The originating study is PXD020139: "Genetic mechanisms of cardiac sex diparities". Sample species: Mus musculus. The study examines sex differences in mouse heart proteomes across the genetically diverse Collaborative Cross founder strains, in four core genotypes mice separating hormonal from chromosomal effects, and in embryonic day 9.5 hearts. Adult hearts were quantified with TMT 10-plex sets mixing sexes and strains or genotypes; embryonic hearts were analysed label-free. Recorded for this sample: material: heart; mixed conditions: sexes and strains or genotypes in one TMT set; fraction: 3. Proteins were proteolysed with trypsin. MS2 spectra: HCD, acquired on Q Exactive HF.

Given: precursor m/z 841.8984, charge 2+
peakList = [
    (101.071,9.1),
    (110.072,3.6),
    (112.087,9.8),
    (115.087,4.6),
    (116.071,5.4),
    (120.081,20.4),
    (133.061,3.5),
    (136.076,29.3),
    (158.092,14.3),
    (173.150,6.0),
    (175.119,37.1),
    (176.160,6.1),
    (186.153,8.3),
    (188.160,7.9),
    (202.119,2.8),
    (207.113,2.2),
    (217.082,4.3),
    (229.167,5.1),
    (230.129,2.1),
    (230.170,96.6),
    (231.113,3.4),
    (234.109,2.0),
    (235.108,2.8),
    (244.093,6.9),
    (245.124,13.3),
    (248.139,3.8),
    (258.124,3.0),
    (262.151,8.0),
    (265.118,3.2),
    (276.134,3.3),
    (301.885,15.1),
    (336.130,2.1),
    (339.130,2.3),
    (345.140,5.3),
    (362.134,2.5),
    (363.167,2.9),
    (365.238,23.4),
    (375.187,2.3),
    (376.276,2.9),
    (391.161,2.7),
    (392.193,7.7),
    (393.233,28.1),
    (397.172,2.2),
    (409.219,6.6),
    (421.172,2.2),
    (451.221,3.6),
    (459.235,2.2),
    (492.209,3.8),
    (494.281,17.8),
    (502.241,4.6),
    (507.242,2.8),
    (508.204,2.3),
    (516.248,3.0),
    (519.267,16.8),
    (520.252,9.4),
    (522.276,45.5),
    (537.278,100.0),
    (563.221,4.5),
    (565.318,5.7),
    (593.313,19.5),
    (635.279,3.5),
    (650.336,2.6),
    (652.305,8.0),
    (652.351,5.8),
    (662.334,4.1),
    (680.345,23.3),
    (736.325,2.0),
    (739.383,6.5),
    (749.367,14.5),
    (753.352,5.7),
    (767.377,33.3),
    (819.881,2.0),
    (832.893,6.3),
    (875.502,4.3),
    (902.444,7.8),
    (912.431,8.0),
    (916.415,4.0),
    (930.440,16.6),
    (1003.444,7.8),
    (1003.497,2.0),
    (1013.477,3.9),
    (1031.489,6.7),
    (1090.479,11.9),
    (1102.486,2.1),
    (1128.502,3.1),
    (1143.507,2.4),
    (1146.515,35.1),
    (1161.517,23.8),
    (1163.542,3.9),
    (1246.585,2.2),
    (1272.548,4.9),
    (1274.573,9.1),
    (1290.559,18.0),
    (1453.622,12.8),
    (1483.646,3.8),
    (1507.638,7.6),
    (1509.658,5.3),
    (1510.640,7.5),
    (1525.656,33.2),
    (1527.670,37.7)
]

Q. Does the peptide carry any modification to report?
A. Yes, this peptide has a TMT 6/10/11-plex tag on the N-terminus.

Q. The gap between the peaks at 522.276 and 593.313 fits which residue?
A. That is a gap of 71.037, so it matches alanine (A) (residue mass 71.037).

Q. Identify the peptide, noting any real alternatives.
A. (+229.16)-YEASSYTDQFSR (very strong)

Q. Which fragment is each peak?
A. 101.071 = Imm-Q, 112.087 = Imm-R-NH3, 120.081 = Imm-F, 136.076 = Imm-Y, 158.092 = y1-NH3, 175.119 = y1, 207.113 = int FS-CO, 217.082 = int TD, 230.170 = cleaved tag, 235.108 = int FS, 244.093 = int DQ, 245.124 = y2-NH3, 248.139 = int QF-CO, 262.151 = y2, 265.118 = int YT, 276.134 = int QF, 345.140 = int TDQ, 363.167 = int QFS, 365.238 = a1, 391.161 = int DQF, 392.193 = y3-NH3, 393.233 = b1, 409.219 = y3, 492.209 = int TDQF, 494.281 = a2, 508.204 = int YTDQ, 519.267 = y4-H2O, 520.252 = y4-NH3, 522.276 = b2, 537.278 = y4, 565.318 = a3, 593.313 = b3, 635.279 = y5-NH3, 652.305 = y5, 652.351 = a4, 662.334 = b4-H2O, 680.345 = b4, 736.325 = y6-NH3, 739.383 = a5, 749.367 = b5-H2O, 753.352 = y6, 767.377 = b5, 832.893 = precursor-H2O++, 902.444 = a6, 912.431 = b6-H2O, 916.415 = y7, 930.440 = b6, 1003.444 = y8, 1003.497 = a7, 1013.477 = b7-H2O, 1031.489 = b7, 1090.479 = y9, 1128.502 = b8-H2O, 1143.507 = y10-H2O, 1146.515 = b8, 1161.517 = y10, 1246.585 = a9, 1272.548 = y11-H2O, 1274.573 = b9, 1290.559 = y11

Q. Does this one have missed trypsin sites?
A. It has none.